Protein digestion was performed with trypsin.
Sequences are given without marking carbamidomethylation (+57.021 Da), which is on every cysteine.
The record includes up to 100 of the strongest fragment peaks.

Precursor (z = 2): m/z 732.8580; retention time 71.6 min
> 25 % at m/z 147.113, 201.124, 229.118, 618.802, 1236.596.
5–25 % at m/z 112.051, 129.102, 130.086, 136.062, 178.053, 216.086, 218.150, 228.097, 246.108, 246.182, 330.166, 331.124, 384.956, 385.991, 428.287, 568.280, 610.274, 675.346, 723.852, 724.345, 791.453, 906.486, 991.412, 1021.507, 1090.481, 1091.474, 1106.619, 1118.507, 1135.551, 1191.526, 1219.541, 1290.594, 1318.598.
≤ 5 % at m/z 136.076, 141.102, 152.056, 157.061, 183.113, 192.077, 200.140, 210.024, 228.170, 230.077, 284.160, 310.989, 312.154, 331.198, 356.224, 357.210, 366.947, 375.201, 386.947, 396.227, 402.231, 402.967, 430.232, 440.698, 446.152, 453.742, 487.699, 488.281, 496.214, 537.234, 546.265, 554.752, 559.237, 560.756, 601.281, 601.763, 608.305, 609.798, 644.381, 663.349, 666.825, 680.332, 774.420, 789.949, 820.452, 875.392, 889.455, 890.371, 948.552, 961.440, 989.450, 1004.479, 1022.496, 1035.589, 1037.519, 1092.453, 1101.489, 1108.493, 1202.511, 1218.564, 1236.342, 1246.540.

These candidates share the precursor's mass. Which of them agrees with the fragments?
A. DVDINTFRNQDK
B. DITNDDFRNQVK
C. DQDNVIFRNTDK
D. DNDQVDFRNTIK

B (DITNDDFRNQVK). How many b and y ions does each candidate match? 4 for A, 21 for B, 3 for C and 4 for D.

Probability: 0.99
Assignments: 129.102 y1-18, 130.086 y1-17, 147.113 y1, 201.124 a2, 228.170 y2-18, 229.118 b2, 230.077 internal-ND, 246.182 y2, 312.154 b3-18, 330.166 b3, 331.124 internal-TND, 357.210 y3-17, 396.227 y6^2, 446.152 internal-TNDD, 453.742 y7^2, 488.281 y4, 537.234 b9-18^2, 559.237 b5, 568.280 y9^2, 601.763 b10-17^2, 609.798 y10-18^2, 610.274 b10^2, 618.802 y10^2, 644.381 y5, 666.825 y11-17^2, 675.346 y11^2, 723.852 parent-18^2, 724.345 parent-17^2, 774.420 y6-17, 791.453 y6, 889.455 y7-17, 906.486 y7, 1004.479 y8-17, 1021.507 y8, 1091.474 b9, 1135.551 y9, 1202.511 b10-17, 1219.541 b10, 1236.596 y10, 1318.598 b11